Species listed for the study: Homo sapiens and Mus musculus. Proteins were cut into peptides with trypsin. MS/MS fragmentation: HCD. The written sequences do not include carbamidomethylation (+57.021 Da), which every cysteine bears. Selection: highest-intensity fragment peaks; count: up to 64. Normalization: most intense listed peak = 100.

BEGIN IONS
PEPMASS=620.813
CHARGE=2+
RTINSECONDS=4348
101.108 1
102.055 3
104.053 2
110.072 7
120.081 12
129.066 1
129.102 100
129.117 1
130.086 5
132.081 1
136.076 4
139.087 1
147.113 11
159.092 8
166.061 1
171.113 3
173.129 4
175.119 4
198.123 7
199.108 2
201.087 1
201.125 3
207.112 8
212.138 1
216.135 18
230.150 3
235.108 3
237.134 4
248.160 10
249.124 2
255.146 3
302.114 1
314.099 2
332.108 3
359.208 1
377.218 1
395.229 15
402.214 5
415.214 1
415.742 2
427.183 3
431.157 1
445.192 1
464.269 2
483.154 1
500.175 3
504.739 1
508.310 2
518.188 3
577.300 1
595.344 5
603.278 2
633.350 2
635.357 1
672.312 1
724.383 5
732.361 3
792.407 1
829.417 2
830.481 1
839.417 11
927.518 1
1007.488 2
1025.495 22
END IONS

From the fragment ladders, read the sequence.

The neutral mass is 1239.611 Da for the 2+ precursor at m/z 620.813.

For the y series, read from the C-terminus and start from water plus a proton (19.018):
y1 147.113: +128.095 = K
y2 248.160: +101.047 = T
y3 395.229: +147.069 = F
y4 508.310: +113.081 = L/I
y5 595.344: +87.034 = S
y6 724.383: +129.039 = E
y7 839.417: +115.034 = D
y8 1025.495: +186.078 = W
Delta (MH+ - last y): 215.12 = possibly K + S

The b ladder begins at 1.007 (a proton) and is read from the N-terminus:
b2 216.135: +215.128 = possibly K + S
b3 402.214: +186.079 = W

So far the sequence reads [215.128]WDESLFTK, with masses in place of the unread parts. L stands for leucine or isoleucine, which have the same mass.

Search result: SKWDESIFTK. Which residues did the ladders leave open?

215.128: SK, 215.127 by calculation
The peptide's calculated mass is 1239.614 Da.

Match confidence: 0.99
Peak assignments: immonium K 101.108, immonium E 102.055, immonium F 120.081, y1-18 129.102, y1-17 130.086, y1 147.113, immonium W 159.092, internal SI-28 173.129, b2-18 198.123, b2-17 199.108, internal SI 201.125, b2 216.135, y2-18 230.150, y2 248.160, internal FT 249.124, internal WD 302.114, internal DES-18 314.099, internal DES 332.108, y3-18 377.218, y3 395.229, b3 402.214, internal WDE 431.157, internal DESI 445.192, y8-17^2 504.739, y4 508.310, internal WDES 518.188, y9^2 577.300, y5 595.344, y6 724.383, y7 839.417, y8-18 1007.488, y8 1025.495